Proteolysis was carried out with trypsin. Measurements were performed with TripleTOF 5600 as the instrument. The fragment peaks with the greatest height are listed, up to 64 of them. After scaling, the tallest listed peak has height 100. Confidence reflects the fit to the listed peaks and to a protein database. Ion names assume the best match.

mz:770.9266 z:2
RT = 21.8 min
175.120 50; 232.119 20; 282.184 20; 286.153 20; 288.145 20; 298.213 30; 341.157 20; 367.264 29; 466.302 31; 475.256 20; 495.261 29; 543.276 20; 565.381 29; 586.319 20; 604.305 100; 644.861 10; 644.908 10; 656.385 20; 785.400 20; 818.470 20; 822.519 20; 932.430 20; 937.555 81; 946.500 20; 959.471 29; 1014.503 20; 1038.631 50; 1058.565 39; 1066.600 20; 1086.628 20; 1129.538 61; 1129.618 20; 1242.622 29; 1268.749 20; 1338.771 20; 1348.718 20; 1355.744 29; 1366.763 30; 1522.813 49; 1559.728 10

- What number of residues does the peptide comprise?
  Length: 14 residues.

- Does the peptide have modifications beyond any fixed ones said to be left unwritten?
  No, there is none to report.

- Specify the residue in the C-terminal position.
  Arginine, written R.

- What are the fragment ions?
  m/z 175.120: y1 +R
m/z 475.256: y4 +QTA
m/z 604.305: y5 +E
m/z 282.184: b3 +API
m/z 466.302: b5 +IA
m/z 565.381: b6 +V
m/z 822.519: b8 +TR
m/z 937.555: b9 +D
m/z 1066.600: b10 +E
m/z 1366.763: b13 +QTA
m/z 959.471: y8-NH3
m/z 1129.538: y10-NH3
m/z 1242.622: y11-NH3
m/z 1355.744: y12-NH3
m/z 1348.718: b13-H2O
m/z 298.213: int(IIA)

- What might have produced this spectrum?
  APIIAVTRDEQTAR (confidence 0.99)